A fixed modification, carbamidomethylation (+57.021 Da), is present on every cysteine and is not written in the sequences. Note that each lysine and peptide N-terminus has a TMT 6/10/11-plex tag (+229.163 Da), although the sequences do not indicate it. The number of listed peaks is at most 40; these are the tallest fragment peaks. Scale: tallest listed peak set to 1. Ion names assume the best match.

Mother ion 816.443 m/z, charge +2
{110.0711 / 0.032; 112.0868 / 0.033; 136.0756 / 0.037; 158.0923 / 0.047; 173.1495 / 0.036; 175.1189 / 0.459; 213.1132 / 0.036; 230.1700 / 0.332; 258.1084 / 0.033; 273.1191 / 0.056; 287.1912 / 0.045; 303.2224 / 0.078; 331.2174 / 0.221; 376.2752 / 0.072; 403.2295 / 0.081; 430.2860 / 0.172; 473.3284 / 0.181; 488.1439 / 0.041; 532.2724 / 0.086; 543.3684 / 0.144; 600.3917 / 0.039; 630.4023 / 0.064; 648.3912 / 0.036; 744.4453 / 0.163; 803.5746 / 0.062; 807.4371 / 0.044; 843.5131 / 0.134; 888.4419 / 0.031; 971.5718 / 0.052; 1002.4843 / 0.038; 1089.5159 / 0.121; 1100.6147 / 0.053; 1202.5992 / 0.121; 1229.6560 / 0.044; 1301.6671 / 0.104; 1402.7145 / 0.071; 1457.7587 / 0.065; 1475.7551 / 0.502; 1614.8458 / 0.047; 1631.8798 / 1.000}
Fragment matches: y1 = 175.1189 | y3 = 403.2295 | y4 = 532.2724 | y7 = 888.4419 | y8 = 1002.4843 | y9 = 1089.5159 | y10 = 1202.5992 | y11 = 1301.6671 | b1 = 331.2174 | b2 = 430.2860 | b3 = 543.3684 | b4 = 630.4023 | b5 = 744.4453 | b6 = 843.5131 | b7 = 971.5718 | b8 = 1100.6147 | b9 = 1229.6560 | b11 = 1457.7587 | y1-NH3 = 158.0923 | y2-NH3 = 273.1191 | a1 = 303.2224 | precursor-H2O++ = 807.4371 | precursor = 1631.8798 | internal QE = 258.1084 | immonium R-NH3 = 112.0868 | intact tag = 230.1700
Suggested sequence: TVLSNVQEELDR
Est. probability: 0.99
Not ruled out: none in contention
Formula: C66[13C]4H119N18[15N]O25
Theoretical neutral mass: 1630.8729 Da
Bond coverage: 10 of 11
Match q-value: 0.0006
Protein match: Cytoplasmic dynein 1 light intermediate chain 2 (DYNC1LI2, O43237)
Precursor neutral mass: 1630.871 Da

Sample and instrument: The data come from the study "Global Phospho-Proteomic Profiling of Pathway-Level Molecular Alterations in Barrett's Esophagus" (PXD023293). The sample is from Homo sapiens. Sample conditions: material: esophageal biopsy; multiplexed: Barrett's esophagus, paired adjacent normal and non-Barrett's control biopsies. Digested with trypsin. Instrument | Q Exactive HF-X. Fragment peaks have been charge-reduced to 1+ wherever their charge could be determined.